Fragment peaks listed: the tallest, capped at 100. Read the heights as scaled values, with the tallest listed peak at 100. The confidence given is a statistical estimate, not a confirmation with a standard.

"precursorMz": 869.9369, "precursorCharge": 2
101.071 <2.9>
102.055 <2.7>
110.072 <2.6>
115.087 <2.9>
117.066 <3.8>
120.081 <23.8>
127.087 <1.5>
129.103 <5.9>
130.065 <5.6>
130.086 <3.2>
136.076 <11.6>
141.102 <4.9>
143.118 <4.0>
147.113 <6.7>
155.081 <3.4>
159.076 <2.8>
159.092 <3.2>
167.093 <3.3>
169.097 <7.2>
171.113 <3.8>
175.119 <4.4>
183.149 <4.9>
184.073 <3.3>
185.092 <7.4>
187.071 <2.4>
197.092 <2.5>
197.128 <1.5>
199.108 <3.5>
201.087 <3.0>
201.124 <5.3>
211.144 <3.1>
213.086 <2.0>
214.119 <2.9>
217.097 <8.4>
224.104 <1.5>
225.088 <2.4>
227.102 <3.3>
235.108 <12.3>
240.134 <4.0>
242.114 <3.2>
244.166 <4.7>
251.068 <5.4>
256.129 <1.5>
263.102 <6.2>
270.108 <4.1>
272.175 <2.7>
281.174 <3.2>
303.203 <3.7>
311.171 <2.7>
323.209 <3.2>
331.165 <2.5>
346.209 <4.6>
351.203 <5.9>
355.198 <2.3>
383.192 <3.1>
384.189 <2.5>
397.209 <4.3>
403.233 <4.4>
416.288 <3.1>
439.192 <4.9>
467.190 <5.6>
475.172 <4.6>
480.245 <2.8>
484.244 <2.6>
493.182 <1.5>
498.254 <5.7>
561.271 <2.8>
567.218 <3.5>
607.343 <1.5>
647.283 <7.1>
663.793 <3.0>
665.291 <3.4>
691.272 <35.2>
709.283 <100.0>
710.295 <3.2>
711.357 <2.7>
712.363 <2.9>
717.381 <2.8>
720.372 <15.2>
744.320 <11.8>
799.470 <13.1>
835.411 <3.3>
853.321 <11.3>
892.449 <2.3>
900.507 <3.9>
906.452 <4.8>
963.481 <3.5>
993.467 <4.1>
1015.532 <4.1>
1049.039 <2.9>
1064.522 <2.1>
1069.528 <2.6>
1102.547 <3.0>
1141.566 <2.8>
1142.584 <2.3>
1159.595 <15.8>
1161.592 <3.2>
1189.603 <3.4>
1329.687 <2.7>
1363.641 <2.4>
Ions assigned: 147.113 (y1 +K), 303.203 (y3 +GV), 416.288 (y4 +L), 799.470 (y8), 900.507 (y9 +T), 1015.532 (y10 +D), 1159.595 (y12 +GS), 1329.687 (y14 +GI), 263.102 (b2 +N(deam)F), 467.190 (b4 +FG), 129.103 (y1-H2O), 130.086 (y1-NH3), 1141.566 (y12-H2O), 1142.584 (y12-NH3), 235.108 (a2), 101.071 (imm. Q), 120.081 (imm. F)
Top candidate: N(deam)FFGIGSDTPGTQLGVK
Confidence in the match: high
Matched intensity: 21%
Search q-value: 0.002
Protein match: Uncharacterized protein (D9Q98_002274, A0A9D4TWJ1)
Protein positions: 206-222
Taxon: Chlorella vulgaris
Neutral mass: 1737.859 Da

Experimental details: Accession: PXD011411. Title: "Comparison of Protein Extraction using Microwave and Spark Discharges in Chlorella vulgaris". The sample analysed here came from Chlorella vulgaris. Recorded for this sample: material: whole cells; treatment: spark discharge; extract: pellet; time: directly processed. Proteolysis was carried out with trypsin. The instrument in this experiment was Q Exactive; ions were fragmented by HCD.